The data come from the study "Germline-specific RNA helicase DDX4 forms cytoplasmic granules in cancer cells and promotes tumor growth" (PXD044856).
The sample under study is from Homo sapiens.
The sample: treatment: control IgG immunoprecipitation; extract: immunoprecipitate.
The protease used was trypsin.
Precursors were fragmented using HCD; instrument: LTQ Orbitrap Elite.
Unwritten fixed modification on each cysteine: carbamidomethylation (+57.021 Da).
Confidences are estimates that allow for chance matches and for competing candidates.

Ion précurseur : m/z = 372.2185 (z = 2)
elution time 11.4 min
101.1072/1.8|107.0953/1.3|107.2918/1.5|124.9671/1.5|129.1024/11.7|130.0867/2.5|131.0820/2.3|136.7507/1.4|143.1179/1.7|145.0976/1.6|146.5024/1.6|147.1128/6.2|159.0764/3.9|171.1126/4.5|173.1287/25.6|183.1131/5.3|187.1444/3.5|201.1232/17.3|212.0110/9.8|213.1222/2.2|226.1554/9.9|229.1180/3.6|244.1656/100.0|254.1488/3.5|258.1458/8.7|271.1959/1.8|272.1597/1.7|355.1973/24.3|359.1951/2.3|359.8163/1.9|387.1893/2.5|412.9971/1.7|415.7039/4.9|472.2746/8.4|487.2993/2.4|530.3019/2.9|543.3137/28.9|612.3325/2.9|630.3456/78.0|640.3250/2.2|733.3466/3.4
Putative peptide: ISAVEPK
Match confidence: 99%
PTMs: none
Chemical formula: C33H58N8O11
Monoisotopic mass: 742.4225 Da
Mass error: -0.1 ppm
Matched intensity: 88%
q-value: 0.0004
Taxon: Homo sapiens
Fragment matches: 101.1072 [immonium K]; 129.1024 [y1-H2O]; 130.0867 [y1-NH3]; 131.0820 [SA-CO internal]; 143.1179 [AV-CO internal]; 147.1128 [y1]; 159.0764 [SA internal]; 171.1126 [AV internal]; 173.1287 [a2]; 183.1131 [b2-H2O]; 201.1232 [b2]; 226.1554 [y2-H2O]; 229.1180 [VE internal]; 244.1656 [y2]; 254.1488 [b3-H2O]; 258.1458 [SAV internal]; 272.1597 [b3]; 355.1973 [y3-H2O]; 387.1893 [SAVE internal]; 472.2746 [y4]; 543.3137 [y5]; 612.3325 [y6-H2O]; 630.3456 [y6]